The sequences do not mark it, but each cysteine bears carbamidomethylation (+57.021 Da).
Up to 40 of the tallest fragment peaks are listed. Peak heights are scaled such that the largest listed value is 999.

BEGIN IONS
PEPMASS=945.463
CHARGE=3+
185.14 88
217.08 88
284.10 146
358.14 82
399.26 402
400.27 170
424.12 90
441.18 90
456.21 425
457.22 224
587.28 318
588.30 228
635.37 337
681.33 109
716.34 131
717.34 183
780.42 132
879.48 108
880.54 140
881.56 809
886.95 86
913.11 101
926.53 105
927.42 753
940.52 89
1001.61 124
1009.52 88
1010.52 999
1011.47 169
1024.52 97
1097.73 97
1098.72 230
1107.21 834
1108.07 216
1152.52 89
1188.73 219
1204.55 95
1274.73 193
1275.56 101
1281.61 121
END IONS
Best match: unidentified
Precursor neutral mass: 2833.367 Da

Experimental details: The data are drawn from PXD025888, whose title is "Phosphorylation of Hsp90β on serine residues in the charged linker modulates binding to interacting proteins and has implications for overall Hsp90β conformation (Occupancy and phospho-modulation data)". Source organism: Homo sapiens. Run on Orbitrap Fusion. Expect fragment mass errors of up to 0.5 m/z.